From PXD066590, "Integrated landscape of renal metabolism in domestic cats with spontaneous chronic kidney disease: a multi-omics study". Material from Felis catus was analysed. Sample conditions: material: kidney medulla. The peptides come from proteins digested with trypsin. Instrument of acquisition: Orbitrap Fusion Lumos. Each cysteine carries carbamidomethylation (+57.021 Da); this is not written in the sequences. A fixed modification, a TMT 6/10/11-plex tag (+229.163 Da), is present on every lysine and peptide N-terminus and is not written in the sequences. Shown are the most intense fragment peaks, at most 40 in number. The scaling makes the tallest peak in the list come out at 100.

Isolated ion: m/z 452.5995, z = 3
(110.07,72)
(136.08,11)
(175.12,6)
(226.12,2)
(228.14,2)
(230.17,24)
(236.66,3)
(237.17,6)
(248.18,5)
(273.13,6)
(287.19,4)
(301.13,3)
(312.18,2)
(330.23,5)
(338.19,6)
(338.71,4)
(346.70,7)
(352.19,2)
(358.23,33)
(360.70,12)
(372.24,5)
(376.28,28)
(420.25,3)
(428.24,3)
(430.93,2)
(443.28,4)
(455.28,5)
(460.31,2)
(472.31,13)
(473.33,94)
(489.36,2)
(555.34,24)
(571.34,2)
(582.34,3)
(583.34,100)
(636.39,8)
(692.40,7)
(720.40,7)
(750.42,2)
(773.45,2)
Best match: GAPQHYPK
Confidence: confident, 99%
Alternatives: n/a
Molecular formula: C57[13C]8H100N14[15N]2O15; Monoisotopic mass: 1354.7763 Da; Mass error: +0.3 ppm; Explained intensity: 86%; Organism: Felis catus; Neutral mass: 1354.777 Da; Order not shown by the fragments: none
What each peak is:
110.07,H immonium
136.08,Y immonium
226.12,internal PQ
230.17,cleaved tag
237.17,y2++
273.13,internal HY-CO
287.19,b1
301.13,internal HY
330.23,a2
352.19,b5-NH3++
358.23,b2
360.70,b5++
376.28,y1
455.28,b3
473.33,y2
555.34,a4
583.34,b4
636.39,y3
692.40,a5
720.40,b5
773.45,y4